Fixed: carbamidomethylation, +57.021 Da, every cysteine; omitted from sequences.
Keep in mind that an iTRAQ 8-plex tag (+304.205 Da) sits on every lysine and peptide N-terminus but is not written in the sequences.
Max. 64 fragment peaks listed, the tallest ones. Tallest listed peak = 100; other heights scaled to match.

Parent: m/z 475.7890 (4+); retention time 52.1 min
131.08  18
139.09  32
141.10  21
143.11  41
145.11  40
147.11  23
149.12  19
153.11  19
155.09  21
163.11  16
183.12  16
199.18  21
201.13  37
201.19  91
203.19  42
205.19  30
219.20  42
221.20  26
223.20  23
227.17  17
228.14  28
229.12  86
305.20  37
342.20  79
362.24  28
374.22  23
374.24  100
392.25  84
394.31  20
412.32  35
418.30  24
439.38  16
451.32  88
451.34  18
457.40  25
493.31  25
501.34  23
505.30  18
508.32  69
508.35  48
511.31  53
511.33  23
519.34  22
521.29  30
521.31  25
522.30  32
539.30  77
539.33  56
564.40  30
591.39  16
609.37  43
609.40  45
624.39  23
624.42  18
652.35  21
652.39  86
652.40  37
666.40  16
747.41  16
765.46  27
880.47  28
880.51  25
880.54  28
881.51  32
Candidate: SFLLDLLNATGK (0.98)
PTMs: only the fixed ones | Precursor error: -1.1 ppm | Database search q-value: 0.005 | Order not shown by the fragments: F2-L3, L4-D5, L6-A9
Marked peaks:
131.08  18 (none)
139.09  32 (none)
141.10  21 (none)
143.11  41 (none)
145.11  40 (none)
147.11  23 (none)
149.12  19 (none)
153.11  19 (none)
155.09  21 (none)
163.11  16 (none)
183.12  16 (none)
199.18  21 (none)
201.13  37 (none)
201.19  91 (none)
203.19  42 (none)
205.19  30 (none)
219.20  42 (none)
221.20  26 (none)
223.20  23 (none)
227.17  17 (none)
228.14  28 (none)
229.12  86 (none)
305.20  37 (y(3)²⁺)
342.20  79 (none)
362.24  28 (none)
374.22  23 (none)
374.24  100 (none)
392.25  84 (b(1))
394.31  20 (none)
412.32  35 (none)
418.30  24 (none)
439.38  16 (none)
451.32  88 (y(1))
451.34  18 (none)
457.40  25 (none)
493.31  25 (none)
501.34  23 (none)
505.30  18 (none)
508.32  69 (none)
508.35  48 (y(2))
511.31  53 (a(2))
511.33  23 (none)
519.34  22 (none)
521.29  30 (none)
521.31  25 (b(2)-H2O)
522.30  32 (none)
539.30  77 (none)
539.33  56 (none)
564.40  30 (none)
591.39  16 (none)
609.37  43 (none)
609.40  45 (y(3))
624.39  23 (none)
624.42  18 (none)
652.35  21 (none)
652.39  86 (none)
652.40  37 (b(3))
666.40  16 (none)
747.41  16 (none)
765.46  27 (none)
880.47  28 (none)
880.51  25 (b(5))
880.54  28 (none)
881.51  32 (none)

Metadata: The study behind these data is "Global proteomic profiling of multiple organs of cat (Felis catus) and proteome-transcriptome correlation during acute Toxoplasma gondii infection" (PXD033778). Species: Felis catus. The sample: time: 7 days post-infection. The protease used was trypsin. These spectra were measured on TripleTOF 5600.